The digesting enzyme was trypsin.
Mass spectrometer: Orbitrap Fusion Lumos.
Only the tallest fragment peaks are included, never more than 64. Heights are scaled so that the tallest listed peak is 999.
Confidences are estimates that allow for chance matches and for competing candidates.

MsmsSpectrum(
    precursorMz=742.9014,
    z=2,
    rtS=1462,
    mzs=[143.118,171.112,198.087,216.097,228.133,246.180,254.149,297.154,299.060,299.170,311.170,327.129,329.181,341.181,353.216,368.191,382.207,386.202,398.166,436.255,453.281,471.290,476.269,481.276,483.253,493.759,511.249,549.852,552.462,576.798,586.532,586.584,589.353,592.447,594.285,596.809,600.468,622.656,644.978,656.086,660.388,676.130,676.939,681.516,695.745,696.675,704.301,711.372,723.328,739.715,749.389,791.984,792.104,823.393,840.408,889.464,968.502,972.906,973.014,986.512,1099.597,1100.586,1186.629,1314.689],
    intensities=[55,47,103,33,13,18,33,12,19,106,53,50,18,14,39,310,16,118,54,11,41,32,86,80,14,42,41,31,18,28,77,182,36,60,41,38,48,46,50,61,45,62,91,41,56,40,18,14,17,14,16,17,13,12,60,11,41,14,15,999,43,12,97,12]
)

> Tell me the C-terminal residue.
The residue is lysine (K).

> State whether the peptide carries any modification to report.
Nope.

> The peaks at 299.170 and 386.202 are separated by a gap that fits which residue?
Gap of 87.032 observed, consistent with residue mass 87.032 for serine (S).

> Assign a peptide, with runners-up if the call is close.
AVQSIPNDALTEVK (99%)

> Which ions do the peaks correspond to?
| m/z | ion |
|---|---|
| 246.18 | y2 |
| 476.27 | y4 |
| 589.35 | y5 |
| 660.39 | y6 |
| 889.46 | y8 |
| 986.51 | y9 |
| 493.76 | y9^2 |
| 1099.60 | y10 |
| 1186.63 | y11 |
| 1314.69 | y12 |
| 171.11 | b2 |
| 299.17 | b3 |
| 386.20 | b4 |
| 968.50 | y9-H2O |
| 368.19 | b4-H2O |
| 481.28 | b5-H2O |
| 143.12 | a2 |
| 198.09 | internal QS-H2O |
| 216.10 | internal QS |
| 228.13 | internal VQ |
| 311.17 | internal QSI-H2O |
| 327.13 | internal PND |
| 329.18 | internal QSI |
| 398.17 | internal PNDA |
| 511.25 | internal PNDAL |

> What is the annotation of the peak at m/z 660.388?
The signal at m/z 660.388 is annotated y6: the last 6 residues (ALTEVK), charge 1+.